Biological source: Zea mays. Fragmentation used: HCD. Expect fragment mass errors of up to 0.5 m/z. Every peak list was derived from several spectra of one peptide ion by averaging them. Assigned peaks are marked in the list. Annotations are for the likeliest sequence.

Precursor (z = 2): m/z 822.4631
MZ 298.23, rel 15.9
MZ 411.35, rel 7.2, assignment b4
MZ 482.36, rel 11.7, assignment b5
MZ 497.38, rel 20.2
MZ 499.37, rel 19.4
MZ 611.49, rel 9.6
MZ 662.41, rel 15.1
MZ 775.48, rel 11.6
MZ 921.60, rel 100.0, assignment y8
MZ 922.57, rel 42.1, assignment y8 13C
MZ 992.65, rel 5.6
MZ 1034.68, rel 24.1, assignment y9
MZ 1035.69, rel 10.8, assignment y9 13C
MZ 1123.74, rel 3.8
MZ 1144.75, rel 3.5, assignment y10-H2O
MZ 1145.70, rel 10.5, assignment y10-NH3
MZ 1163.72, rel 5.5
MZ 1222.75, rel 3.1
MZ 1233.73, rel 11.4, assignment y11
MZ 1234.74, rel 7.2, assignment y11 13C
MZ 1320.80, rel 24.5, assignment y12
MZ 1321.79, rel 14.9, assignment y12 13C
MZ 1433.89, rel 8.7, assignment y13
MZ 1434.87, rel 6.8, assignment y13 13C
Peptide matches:
1. IPLSAQLPGNMVYIK (confidence 0.90)
Mods: none
Calculated mass: 1642.9116 Da
Explained intensity: 72%
Bonds covered: 6 of 14